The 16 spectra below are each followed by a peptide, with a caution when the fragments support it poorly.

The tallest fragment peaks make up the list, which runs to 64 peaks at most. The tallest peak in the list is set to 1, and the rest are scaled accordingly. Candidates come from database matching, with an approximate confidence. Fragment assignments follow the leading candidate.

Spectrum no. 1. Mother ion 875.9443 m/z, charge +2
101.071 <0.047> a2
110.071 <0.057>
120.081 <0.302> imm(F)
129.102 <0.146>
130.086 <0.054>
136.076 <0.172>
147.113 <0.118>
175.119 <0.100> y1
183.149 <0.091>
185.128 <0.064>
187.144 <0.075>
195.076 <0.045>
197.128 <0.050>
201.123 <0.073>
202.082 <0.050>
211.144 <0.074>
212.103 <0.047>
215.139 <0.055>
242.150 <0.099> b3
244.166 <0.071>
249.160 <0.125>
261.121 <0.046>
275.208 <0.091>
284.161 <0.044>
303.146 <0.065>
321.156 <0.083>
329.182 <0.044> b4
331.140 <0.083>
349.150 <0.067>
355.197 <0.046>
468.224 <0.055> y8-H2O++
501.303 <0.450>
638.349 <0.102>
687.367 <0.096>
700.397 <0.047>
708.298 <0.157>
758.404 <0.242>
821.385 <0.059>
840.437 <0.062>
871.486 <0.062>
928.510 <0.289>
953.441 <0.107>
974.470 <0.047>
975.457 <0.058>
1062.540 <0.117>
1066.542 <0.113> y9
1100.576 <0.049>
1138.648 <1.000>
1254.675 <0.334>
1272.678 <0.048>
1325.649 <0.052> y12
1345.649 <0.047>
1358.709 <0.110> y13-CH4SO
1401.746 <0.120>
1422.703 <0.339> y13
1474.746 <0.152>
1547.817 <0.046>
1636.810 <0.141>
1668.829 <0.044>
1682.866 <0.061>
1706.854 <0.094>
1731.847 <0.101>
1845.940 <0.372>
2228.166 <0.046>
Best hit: GALSPSTAINFAM[+15.9949]DIAR (good)

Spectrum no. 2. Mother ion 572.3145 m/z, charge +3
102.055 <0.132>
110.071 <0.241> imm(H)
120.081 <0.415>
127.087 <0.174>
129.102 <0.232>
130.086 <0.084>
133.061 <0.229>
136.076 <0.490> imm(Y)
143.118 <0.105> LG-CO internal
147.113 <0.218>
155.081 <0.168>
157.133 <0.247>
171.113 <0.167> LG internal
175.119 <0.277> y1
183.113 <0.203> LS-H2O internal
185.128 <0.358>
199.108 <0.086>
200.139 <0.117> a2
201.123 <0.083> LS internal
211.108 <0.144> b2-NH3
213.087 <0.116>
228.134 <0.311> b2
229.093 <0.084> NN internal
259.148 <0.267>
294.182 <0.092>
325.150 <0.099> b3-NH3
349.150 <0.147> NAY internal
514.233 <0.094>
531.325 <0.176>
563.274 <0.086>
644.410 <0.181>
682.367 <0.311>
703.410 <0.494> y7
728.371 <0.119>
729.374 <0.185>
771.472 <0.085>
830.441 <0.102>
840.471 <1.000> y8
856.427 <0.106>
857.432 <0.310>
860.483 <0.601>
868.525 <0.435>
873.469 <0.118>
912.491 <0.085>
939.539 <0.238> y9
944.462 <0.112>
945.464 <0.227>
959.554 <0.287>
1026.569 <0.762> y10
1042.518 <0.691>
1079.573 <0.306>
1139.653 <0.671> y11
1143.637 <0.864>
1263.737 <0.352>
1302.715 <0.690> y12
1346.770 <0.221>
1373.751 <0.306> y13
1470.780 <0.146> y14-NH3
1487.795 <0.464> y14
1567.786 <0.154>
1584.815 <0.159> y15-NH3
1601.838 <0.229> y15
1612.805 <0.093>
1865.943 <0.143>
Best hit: LNNAYLSVHASSILGR (firm)

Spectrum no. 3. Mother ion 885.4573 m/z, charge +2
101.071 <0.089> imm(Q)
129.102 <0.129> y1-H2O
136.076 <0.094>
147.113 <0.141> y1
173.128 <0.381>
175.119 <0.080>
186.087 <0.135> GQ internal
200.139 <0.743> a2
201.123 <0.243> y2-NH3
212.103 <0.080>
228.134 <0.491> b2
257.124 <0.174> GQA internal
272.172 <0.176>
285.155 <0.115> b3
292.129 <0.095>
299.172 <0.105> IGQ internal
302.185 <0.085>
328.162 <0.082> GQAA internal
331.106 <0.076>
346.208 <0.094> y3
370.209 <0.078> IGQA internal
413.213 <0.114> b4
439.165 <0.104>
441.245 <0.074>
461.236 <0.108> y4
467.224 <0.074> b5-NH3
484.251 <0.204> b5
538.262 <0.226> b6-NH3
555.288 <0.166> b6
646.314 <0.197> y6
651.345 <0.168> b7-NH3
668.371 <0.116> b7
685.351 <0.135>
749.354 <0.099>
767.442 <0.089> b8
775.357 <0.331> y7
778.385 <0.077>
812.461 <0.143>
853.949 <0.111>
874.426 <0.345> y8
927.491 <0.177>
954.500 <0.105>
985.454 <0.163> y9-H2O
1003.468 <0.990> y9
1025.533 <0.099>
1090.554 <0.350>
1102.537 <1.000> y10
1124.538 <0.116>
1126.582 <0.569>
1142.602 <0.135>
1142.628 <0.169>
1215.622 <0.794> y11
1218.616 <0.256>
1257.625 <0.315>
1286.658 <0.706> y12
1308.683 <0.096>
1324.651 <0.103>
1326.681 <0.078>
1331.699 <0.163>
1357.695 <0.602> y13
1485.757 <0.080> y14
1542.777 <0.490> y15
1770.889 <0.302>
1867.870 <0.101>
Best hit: NIGQAALVEVENADQAK (firm)

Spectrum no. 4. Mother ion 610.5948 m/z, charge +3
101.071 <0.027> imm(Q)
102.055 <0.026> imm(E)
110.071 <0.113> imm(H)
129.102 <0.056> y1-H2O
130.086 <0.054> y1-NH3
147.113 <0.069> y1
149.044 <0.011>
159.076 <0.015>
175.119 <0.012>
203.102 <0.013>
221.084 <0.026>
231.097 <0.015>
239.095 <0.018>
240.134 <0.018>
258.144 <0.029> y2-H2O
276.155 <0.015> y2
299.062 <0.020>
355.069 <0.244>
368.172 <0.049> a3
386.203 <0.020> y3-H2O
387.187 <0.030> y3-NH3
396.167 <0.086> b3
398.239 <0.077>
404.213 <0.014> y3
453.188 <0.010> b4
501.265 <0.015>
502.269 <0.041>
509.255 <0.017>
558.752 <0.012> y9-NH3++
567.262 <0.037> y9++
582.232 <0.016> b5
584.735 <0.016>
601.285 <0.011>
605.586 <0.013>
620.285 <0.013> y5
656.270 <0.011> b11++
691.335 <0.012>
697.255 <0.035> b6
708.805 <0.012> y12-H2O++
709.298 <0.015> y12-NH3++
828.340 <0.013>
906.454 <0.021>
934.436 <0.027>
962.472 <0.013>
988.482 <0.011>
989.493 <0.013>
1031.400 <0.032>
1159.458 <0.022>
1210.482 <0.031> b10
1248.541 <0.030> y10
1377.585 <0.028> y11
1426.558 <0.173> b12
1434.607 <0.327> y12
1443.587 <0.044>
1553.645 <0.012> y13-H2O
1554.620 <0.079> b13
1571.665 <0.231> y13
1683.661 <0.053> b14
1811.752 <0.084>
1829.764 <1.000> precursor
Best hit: [-17.0265]-QFHGEDQNRDTDQEK (firm)

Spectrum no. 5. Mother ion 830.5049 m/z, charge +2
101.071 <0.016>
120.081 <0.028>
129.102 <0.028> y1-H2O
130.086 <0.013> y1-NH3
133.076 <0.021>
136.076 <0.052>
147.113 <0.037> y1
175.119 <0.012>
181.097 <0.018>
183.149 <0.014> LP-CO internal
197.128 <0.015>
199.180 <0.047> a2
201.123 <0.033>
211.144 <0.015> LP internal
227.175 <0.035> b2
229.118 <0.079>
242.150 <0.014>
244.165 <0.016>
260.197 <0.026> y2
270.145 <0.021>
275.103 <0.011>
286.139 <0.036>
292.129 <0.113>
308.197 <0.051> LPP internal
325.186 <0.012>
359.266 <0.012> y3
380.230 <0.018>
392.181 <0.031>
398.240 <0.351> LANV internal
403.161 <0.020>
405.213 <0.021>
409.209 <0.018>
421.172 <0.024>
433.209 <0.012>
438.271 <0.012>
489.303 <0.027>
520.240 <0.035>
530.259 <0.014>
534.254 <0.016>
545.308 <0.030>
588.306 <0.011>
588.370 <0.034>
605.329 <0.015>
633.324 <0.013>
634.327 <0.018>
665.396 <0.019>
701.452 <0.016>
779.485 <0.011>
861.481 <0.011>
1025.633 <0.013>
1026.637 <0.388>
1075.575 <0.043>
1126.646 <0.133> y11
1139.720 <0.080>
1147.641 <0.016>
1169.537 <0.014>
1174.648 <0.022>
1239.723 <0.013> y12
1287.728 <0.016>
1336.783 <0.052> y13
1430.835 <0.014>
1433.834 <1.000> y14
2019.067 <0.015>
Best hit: ILPPLPSALANVDVLK (tentative); LLPPLPSALANVDVLK (tentative)
Leucine and isoleucine cannot be told apart here.

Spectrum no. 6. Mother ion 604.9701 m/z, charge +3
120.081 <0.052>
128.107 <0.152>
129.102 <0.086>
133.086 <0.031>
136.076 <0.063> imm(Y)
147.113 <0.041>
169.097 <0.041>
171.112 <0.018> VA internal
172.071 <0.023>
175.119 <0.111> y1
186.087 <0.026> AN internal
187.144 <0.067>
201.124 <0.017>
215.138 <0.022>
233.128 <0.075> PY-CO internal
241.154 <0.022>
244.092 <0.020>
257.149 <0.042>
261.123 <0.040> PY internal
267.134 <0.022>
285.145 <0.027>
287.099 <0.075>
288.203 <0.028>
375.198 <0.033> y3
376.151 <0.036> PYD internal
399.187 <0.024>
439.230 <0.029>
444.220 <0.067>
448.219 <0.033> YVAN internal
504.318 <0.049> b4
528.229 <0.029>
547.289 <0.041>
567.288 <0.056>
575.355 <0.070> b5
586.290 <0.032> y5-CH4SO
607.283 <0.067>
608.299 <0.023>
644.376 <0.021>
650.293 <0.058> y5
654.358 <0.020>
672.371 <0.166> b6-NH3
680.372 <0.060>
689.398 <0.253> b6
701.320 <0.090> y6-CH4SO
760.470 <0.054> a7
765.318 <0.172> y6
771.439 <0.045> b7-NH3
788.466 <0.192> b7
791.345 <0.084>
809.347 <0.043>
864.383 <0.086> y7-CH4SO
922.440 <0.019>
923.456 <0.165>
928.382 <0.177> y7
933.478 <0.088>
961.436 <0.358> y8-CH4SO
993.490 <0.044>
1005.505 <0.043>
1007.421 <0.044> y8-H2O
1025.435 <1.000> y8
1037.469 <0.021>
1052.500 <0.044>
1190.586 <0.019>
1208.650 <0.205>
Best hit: KIYVANVPYDM[+15.9949]QAER (firm)

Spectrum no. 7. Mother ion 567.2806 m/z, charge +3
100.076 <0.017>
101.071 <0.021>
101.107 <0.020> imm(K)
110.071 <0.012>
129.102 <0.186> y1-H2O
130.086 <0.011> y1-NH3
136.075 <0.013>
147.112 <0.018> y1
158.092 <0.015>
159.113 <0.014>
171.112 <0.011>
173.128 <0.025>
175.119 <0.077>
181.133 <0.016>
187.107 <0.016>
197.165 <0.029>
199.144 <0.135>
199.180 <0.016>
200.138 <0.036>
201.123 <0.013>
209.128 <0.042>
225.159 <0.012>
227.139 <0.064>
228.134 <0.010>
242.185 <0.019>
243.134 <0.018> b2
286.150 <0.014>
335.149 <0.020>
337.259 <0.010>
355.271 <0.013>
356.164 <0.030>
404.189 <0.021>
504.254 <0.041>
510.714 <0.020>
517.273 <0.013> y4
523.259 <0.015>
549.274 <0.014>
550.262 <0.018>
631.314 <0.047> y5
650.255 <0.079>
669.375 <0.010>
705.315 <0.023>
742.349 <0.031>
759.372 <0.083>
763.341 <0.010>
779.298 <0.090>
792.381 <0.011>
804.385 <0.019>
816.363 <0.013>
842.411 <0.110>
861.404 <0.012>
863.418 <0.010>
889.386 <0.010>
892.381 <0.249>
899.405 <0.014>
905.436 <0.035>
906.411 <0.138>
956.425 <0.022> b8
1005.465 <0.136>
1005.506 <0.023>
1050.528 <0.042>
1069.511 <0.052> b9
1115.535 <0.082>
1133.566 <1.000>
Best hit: LEPLDC[+57.0215]PMINPLC[+57.0215]K (good)

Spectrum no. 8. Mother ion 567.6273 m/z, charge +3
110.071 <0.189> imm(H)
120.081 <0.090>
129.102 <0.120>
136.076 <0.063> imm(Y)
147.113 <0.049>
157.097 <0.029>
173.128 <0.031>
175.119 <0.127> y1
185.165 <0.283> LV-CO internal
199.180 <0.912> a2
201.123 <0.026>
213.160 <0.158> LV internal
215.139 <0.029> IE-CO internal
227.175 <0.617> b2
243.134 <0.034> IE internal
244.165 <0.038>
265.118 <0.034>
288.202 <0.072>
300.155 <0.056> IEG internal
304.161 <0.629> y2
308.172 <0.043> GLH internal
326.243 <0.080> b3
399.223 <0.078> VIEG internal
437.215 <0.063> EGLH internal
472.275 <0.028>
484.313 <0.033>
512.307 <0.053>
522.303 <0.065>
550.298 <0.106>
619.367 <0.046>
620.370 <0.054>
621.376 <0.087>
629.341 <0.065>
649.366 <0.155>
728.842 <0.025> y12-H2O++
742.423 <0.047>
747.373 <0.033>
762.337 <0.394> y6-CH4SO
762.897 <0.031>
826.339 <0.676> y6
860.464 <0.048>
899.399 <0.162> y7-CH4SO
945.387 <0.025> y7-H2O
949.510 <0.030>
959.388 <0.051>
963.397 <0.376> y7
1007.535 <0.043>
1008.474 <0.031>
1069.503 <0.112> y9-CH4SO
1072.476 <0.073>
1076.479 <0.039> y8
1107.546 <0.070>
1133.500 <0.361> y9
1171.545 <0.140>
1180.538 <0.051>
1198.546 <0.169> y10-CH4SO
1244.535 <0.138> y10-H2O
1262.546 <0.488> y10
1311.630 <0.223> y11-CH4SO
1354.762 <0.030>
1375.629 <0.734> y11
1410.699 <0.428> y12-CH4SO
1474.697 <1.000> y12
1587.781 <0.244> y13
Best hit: ILVIEGLHPM[+15.9949]YDER (firm)

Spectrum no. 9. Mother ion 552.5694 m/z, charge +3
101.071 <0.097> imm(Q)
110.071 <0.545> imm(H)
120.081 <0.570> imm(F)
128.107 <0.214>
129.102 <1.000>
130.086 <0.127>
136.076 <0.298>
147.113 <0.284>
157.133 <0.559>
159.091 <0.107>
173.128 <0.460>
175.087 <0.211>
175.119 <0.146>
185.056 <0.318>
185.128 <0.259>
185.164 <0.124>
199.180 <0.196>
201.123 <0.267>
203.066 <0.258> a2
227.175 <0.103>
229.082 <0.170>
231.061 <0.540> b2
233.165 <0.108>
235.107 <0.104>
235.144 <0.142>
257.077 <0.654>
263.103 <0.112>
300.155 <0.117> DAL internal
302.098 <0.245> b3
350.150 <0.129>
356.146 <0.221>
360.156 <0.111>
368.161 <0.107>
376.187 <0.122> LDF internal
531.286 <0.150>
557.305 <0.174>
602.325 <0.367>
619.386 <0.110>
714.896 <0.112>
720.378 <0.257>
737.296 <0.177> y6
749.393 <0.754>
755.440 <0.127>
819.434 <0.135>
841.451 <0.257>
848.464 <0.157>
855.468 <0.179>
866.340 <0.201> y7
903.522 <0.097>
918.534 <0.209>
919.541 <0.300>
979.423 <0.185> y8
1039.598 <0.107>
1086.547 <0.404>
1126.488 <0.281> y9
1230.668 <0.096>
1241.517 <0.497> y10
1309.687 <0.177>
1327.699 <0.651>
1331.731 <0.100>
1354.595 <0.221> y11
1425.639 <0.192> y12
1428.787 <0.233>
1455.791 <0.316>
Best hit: DDALDFIEHDQSHN (firm)

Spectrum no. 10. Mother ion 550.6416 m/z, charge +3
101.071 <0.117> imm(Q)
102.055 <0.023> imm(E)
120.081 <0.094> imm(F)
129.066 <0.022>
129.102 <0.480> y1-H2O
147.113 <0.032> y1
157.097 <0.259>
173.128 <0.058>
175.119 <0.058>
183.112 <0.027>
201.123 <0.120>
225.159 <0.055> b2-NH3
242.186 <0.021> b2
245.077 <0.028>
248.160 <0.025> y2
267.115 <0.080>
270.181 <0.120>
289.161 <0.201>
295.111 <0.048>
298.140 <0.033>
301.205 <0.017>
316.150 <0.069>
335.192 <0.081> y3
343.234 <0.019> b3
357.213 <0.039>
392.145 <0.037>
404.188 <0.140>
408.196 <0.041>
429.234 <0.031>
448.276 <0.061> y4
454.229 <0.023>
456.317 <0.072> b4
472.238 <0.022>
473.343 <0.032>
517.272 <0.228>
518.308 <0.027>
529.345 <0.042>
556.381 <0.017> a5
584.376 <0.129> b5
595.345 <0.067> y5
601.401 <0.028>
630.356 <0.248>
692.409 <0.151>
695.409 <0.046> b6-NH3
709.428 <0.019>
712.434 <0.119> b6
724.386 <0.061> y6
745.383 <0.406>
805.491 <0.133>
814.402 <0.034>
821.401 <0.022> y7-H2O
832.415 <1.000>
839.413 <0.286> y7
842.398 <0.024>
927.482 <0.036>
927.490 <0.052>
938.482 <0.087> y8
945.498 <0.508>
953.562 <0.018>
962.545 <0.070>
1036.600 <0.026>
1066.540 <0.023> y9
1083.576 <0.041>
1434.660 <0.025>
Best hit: KLTLQQVDEFLSTK (firm)

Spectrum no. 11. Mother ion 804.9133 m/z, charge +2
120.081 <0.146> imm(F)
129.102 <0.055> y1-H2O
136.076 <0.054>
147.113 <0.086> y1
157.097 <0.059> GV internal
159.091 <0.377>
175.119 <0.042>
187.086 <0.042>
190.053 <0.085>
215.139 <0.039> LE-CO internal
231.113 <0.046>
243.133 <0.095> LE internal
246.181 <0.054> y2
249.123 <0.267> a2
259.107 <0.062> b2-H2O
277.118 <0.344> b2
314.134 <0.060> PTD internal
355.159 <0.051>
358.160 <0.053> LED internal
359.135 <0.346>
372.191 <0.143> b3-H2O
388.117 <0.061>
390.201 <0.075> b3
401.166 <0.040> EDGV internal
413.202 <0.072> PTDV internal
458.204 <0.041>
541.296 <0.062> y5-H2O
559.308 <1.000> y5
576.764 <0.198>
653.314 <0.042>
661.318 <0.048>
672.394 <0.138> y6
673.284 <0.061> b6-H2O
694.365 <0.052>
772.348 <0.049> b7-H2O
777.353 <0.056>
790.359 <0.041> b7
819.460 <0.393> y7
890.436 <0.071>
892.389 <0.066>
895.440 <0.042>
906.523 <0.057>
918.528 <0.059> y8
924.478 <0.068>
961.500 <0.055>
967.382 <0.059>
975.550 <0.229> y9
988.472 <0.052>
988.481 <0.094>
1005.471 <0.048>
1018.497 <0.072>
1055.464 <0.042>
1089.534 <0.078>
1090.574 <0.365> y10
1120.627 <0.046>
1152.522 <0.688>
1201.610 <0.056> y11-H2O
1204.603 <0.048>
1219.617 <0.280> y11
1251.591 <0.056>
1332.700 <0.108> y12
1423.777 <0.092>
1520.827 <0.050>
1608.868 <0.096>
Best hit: EFLEDGVFIPTDVK (firm)

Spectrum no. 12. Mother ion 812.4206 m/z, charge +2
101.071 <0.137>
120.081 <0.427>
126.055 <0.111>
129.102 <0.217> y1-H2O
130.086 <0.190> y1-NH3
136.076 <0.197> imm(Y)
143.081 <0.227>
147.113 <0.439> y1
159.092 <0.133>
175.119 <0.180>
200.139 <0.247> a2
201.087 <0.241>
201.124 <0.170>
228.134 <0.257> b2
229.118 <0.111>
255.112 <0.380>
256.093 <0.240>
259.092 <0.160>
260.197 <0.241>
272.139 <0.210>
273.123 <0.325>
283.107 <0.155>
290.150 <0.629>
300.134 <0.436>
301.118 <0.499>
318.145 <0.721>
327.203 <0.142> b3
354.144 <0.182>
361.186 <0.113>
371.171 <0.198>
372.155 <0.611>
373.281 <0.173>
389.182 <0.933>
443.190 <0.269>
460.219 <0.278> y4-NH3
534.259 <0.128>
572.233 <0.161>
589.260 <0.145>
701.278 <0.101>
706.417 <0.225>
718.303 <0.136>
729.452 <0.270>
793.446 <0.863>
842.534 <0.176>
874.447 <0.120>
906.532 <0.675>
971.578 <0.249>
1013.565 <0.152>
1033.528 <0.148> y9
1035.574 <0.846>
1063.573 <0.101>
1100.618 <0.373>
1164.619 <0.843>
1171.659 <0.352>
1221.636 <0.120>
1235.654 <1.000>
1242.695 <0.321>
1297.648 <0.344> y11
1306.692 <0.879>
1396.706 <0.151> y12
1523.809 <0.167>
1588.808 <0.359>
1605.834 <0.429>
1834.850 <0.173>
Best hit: NLVTYNTLIDGLC[+57.0215]K (good)

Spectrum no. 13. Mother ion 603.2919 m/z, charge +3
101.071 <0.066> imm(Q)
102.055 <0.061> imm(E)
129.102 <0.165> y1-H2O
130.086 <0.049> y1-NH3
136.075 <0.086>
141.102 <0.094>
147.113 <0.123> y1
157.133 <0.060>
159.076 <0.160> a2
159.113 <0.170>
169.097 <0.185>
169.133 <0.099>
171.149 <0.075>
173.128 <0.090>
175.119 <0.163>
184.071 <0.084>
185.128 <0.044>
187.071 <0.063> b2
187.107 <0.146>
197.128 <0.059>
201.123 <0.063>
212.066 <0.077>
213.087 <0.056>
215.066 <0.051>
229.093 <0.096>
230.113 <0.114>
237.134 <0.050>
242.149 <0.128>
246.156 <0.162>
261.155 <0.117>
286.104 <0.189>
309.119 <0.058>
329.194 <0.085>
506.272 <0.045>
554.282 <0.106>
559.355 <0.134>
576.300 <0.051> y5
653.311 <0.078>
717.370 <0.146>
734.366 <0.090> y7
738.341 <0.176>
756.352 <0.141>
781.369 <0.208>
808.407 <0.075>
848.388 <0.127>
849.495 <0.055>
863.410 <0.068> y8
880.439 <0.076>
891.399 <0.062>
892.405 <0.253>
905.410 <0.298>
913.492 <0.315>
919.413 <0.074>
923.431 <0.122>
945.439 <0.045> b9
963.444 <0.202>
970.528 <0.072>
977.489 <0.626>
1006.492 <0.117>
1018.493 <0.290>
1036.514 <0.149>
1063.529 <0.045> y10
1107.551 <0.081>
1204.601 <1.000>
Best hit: DATDDKVTVESAEATQK (good)

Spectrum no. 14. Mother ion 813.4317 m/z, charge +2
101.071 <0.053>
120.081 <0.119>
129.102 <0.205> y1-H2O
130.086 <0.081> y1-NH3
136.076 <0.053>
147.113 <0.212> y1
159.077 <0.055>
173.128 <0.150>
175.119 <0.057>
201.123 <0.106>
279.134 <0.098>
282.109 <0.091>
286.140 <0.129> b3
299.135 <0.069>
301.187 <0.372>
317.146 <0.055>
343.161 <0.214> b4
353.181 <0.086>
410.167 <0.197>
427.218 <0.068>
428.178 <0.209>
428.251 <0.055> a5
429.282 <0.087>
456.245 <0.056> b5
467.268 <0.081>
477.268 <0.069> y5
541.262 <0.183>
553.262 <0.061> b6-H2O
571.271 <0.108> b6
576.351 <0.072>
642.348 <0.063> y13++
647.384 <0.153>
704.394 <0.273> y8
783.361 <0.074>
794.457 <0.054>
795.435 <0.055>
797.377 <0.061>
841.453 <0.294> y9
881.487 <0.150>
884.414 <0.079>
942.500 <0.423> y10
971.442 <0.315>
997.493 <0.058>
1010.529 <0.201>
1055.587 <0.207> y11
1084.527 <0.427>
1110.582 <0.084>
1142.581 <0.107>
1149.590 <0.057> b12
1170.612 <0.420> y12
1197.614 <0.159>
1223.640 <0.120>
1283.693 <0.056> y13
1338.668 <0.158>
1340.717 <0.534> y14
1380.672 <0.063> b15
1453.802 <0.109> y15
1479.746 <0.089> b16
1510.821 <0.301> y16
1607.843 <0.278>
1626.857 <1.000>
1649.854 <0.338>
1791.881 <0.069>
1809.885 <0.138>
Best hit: DGLGLDITHGGLSSGVK (firm)

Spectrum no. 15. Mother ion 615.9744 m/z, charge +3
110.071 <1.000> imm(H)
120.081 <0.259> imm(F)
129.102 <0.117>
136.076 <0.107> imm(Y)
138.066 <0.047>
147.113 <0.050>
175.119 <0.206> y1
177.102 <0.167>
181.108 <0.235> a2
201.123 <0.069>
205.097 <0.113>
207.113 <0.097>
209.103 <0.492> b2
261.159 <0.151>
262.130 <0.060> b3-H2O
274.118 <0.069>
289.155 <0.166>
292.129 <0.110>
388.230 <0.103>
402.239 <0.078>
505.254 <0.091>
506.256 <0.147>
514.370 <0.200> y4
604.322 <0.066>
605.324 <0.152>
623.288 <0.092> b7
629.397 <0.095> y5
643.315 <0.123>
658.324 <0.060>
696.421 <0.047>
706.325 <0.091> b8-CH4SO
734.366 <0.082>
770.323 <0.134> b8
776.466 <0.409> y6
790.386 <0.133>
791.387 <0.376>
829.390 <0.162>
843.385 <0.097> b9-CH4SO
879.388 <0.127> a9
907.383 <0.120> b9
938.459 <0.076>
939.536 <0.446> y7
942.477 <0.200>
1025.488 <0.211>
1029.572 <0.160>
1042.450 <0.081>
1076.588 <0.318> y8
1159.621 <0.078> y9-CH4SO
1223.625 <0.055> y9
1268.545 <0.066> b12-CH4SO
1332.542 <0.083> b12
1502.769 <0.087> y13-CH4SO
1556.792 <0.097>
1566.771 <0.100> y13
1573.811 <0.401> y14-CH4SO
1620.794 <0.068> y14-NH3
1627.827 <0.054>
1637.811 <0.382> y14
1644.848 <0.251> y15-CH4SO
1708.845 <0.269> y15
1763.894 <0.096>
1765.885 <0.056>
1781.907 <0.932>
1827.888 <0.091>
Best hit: HAAGTANM[+15.9949]HYFDLLIR (firm)

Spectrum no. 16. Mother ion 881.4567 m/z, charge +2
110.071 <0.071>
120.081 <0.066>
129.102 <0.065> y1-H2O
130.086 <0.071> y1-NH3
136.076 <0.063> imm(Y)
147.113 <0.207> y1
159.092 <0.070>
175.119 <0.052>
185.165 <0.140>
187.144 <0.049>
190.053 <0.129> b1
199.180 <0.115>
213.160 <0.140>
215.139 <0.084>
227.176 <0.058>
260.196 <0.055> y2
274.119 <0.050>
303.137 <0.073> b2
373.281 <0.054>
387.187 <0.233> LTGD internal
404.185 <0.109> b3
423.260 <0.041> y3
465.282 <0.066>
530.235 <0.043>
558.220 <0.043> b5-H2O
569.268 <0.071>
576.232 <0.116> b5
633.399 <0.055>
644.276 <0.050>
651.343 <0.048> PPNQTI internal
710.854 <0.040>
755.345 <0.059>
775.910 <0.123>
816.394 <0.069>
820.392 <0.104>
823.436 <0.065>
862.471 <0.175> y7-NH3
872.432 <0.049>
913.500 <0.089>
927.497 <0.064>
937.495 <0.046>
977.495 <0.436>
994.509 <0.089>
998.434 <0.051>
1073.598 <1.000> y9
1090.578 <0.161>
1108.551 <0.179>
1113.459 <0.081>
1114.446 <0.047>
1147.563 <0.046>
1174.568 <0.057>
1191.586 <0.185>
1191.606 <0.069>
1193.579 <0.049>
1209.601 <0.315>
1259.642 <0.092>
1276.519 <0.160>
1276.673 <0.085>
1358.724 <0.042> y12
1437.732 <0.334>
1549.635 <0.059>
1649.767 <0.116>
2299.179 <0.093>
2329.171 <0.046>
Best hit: [+42.0106]-M[+15.9949]LTGDIPPNQTIYIK (firm)

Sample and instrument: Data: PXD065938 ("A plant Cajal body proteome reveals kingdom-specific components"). In terms of species, the sample is from Nicotiana benthamiana. The proteins had been digested by trypsin. Where isotope peaks gave a fragment's charge, it was converted to its singly charged m/z.